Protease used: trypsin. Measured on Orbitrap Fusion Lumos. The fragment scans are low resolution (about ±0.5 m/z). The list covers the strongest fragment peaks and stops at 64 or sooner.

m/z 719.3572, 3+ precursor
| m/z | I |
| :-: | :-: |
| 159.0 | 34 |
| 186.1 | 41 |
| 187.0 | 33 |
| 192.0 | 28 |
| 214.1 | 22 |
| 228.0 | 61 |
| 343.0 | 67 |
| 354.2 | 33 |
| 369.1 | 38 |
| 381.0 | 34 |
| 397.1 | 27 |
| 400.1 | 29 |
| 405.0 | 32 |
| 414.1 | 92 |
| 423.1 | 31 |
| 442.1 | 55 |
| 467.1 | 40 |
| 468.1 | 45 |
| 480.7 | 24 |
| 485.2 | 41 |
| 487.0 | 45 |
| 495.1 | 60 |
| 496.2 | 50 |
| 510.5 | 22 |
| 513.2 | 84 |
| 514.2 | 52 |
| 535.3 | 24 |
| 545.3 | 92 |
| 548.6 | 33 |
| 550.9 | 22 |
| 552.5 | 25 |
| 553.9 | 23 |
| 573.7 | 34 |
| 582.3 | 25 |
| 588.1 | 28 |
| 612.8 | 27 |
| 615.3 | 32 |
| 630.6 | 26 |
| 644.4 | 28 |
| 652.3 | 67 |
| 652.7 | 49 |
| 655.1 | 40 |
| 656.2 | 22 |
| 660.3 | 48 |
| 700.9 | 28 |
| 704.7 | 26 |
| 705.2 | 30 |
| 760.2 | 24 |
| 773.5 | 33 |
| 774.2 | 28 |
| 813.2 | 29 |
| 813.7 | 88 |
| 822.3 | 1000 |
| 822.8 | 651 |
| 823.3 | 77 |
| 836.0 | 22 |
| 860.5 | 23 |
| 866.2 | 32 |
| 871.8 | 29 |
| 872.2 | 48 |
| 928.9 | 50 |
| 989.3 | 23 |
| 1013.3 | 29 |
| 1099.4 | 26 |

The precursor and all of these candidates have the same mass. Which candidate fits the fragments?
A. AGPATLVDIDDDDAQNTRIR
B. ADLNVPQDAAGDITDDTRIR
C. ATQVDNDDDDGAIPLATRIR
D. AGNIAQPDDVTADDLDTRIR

Option B. Matched b and y ions stand at 4 for A, 13 for B, 4 for C and 5 for D.

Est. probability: 0.99
Peak identities:
- y(4), 545.3
- y(5), 660.3
- y(8), 989.3
- y(12)²⁺, 652.3
- y(15)²⁺, 822.3
- b(4), 414.1
- b(5), 513.2
- y(15)-H2O²⁺ or y(15)-NH3²⁺, 813.7